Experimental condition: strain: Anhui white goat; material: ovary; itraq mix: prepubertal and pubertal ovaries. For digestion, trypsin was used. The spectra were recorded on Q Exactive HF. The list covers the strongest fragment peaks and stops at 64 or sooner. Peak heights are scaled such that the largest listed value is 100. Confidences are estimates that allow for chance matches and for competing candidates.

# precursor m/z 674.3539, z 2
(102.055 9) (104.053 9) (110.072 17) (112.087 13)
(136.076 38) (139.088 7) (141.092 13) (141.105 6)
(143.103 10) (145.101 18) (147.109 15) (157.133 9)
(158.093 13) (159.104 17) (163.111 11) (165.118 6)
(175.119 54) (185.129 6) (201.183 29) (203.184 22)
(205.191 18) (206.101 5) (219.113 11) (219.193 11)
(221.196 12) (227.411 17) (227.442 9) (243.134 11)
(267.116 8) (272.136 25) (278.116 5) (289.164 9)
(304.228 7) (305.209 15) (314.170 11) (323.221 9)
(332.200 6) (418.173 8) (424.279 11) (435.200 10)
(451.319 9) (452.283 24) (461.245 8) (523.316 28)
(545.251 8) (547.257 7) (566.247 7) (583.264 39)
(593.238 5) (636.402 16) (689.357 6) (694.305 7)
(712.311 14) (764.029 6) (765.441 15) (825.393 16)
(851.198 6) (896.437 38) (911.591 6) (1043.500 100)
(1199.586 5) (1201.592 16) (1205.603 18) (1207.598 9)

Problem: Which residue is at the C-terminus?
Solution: R = arginine.

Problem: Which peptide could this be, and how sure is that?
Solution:
1) [iTRAQ8plex]-FALEMYNR, secure

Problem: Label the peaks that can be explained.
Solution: 175.119 = y1 +R; 289.164 = y2 +N; 583.264 = y4 +MY; 712.311 = y5 +E; 825.393 = y6 +L; 896.437 = y7 +A; 452.283 = b1 +[iTRAQ8plex]-F; 523.316 = b2 +A; 636.402 = b3 +L; 765.441 = b4 +E; 158.093 = y1-NH3; 272.136 = y2-NH3; 435.200 = y3-NH3; 566.247 = y4-NH3; 694.305 = y5-H2O; 424.279 = a1; 314.170 = internal ALE; 102.055 = Imm-E; 104.053 = Imm-M; 112.087 = Imm-R-NH3; 136.076 = Imm-Y

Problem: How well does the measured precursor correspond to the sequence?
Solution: The m/z should be 674.3553 in theory, so the error is -2.0 ppm.

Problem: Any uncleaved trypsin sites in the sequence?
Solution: No site was missed.

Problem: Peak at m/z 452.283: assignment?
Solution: m/z 452.283 corresponds to b1, i.e. the first residue (F), charge 1+.

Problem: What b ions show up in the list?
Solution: b1, b2, b3 and b4.